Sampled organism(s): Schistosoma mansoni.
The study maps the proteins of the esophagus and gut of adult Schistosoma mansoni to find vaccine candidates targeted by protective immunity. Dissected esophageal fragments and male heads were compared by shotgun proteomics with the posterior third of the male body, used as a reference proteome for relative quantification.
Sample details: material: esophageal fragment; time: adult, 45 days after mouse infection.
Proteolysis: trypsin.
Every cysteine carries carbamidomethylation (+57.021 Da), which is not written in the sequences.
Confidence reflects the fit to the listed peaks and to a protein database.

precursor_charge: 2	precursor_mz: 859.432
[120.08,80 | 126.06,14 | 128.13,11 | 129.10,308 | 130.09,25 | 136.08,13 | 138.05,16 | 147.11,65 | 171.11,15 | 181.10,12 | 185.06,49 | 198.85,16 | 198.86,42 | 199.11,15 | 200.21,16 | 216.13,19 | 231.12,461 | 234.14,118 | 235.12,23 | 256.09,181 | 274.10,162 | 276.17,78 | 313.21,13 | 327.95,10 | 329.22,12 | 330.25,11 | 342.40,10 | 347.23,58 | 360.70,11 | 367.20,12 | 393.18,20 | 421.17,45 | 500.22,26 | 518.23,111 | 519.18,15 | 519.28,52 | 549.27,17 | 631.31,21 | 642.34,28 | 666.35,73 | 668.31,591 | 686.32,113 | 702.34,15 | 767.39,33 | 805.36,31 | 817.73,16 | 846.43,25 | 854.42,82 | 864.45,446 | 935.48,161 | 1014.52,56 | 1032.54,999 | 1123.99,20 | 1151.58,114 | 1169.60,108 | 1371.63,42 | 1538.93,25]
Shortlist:
- DSAFKHPAPTFGDLSK (confidence 0.99)
Elemental formula: C78H116N20O24
Backbone bonds with an ion: 12 of 15
Residues the ladder does not order: D1-A3, G12-D13
Assignments: y1 (147.11); y2 (234.14); y3 (347.23); y5 (519.28); y6 (666.35); y7 (767.39); y8 (864.45); y9 (935.48); y10 (1032.54); y11 (1169.60); b3 (274.10); b4 (421.17); b5 (549.27); b8 (854.42); b13 (1371.63); y1-H2O (129.10); y1-NH3 (130.09); y2-H2O (216.13); y3-H2O (329.22); y8-H2O (846.43); y10-H2O (1014.52); y11-H2O (1151.58); b2-H2O (185.06); b3-H2O (256.09); b6-H2O (668.31); a4 (393.18); int(PT-CO) (171.11); int(PT-H2O) (181.10); int(PT) (199.11); int(HP) (235.12); int(FK) (276.17); int(PAPT) (367.20); int(PTFGD) (518.23); int(PTFGDL) (631.31); imm F (120.08)